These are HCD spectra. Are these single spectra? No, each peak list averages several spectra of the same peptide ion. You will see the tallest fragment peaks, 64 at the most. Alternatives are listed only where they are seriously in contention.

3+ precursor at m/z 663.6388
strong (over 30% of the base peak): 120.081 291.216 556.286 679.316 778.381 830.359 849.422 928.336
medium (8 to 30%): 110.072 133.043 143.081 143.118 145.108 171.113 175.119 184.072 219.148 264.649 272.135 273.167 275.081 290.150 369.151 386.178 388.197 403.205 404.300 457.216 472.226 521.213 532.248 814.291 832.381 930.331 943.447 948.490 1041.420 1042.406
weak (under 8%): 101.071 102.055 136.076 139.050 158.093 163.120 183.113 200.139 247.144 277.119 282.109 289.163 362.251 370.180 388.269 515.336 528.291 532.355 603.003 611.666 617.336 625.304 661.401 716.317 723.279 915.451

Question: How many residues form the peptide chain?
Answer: It contains 15 residues.

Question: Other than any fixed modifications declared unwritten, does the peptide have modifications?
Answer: Yes, it has an iTRAQ 4-plex tag on the N-terminus, phosphorylation on S3 and carbamidomethylation on C5.

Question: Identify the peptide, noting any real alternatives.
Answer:
1. [iTRAQ4plex]-QDS[Phospho]VC[Carbamidomethyl]NLVAVFENNR, probability 0.99

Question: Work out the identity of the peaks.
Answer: Q immonium 101.071, E immonium 102.055, F immonium 120.081, C(cam) immonium 133.043, int(VA-CO) 143.118, intact tag 145.108, y1-NH3 158.093, int(VA) 171.113, y1 175.119, int(VF-CO) 219.148, int(VF) 247.144, y2-NH3 272.135, b1 273.167, int(C[Carbamidomethyl]N) 275.081, int(FE) 277.119, y2 289.163, y3-NH3 386.178, b2 388.197, y3 403.205, b3-H3PO4 457.216, y4 532.248, b4-H3PO4 556.286, y5 679.316, b5-H3PO4 716.317, y6 778.381, b5 814.291, b6-H3PO4 830.359, y7 849.422, b6 928.336, b7-H3PO4 943.447, y8 948.490, b7 1041.420, b7 iso1 1042.406

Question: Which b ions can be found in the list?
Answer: b1, b2, b5, b6 and b7.

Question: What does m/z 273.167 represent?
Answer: m/z 273.167 = b1; the first residue (Q), charge 1+.

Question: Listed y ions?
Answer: y1, y2, y3, y4, y5, y6, y7 and y8.

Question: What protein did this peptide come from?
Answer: FYVE, RhoGEF and PH domain-containing protein 2 (Fgd2, Q8BY35), residues 8 to 22.